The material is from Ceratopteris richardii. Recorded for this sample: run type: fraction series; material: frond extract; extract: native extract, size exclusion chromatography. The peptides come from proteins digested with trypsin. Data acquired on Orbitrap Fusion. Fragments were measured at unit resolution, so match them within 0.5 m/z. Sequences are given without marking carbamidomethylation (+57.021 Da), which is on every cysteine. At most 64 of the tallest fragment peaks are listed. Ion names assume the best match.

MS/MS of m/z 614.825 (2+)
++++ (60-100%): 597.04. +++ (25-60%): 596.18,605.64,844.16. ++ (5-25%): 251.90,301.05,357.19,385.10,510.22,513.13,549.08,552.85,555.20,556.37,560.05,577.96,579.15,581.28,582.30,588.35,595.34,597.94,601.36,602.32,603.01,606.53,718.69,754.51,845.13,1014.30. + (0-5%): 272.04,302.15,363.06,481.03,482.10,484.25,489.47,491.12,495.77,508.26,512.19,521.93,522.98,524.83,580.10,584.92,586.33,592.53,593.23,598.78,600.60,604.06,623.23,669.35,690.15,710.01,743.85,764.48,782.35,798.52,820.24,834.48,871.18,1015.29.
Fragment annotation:
549.08,y5
844.16,y8 +PVV
1014.30,y10 +GL
272.04,b3 +ITG
385.10,b4 +L
482.10,b5 +P
581.28,b6 +V
301.05,y3-H2O
357.19,a4
605.64,precursor-H2O++
845.13,y8 isotope
1015.29,y10 isotope
Ranked matches:
* ITGLPVVDDDGK (prob. 90%)
Modifications: none
Molecular formula: C53H89N13O20
Calculated monoisotopic mass: 1227.6347 Da
Share of listed intensity explained: 27%
Cleavages seen: 6 of 11
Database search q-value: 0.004
Measured neutral mass: 1227.635 Da